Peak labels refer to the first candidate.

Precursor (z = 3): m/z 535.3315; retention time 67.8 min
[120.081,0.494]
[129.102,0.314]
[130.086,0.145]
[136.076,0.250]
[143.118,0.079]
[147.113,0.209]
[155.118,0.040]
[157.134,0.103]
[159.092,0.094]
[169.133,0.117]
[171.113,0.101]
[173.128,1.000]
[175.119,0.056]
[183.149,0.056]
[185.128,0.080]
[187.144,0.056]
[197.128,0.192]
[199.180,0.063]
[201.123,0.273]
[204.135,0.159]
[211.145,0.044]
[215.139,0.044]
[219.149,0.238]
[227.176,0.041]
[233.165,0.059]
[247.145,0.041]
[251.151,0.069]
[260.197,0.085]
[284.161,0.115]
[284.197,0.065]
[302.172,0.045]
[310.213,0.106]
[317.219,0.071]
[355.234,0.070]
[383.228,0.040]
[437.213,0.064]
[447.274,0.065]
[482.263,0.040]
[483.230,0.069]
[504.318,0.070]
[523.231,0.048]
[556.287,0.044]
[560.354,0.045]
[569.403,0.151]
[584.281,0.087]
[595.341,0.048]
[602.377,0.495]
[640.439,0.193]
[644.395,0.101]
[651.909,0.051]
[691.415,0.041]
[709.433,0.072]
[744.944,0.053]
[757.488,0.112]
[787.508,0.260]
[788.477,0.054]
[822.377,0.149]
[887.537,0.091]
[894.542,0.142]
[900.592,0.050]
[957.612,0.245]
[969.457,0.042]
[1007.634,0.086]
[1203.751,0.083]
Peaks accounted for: {"y1-H2O": 129.102, "y1-NH3": 130.086, "y1": 147.113, "a2": 173.128, "b2": 201.123, "y2": 204.135, "b3-H2O": 284.161, "b3": 302.172, "PVL internal": 310.213, "y3": 317.219, "b4-H2O": 383.228, "PVLH internal": 447.274, "y9++": 504.318, "PVLHI internal": 560.354, "y11++": 602.377, "y6": 644.395, "y12++": 651.909, "y7": 757.488, "y8": 894.542, "y9": 1007.634, "y11": 1203.751}
Call: SLTVPVLHIVEVIGK - 99%
PTMs: none
Formula: C75H130N18O20
Monoisotopic mass: 1602.9709 Da
Mass error: +1.1 ppm
Intensity explained: 46%
Cleavages seen: 10 of 14
From protein: Aspartate racemase (SAMN05192545_1531, A0ABY0UDT6)
Location: 96-110
Neutral mass: 1602.973 Da
Order not fixed by the main ion series: S1-L2, P5-V6, V10-V12
Another precursor seems to contribute: IGLFAPLVIK, charge 2, m/z 535.85; its peaks: b2 171.113, y2 260.197, b3 284.197, y5 569.403, y6 640.439, y7 787.508, y8 900.592, y9 957.612

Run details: Taxon: Maribacter sp. MAR_2009_72. Proteolysis: trypsin. Spectra from Q Exactive HF, fragmentation method HCD.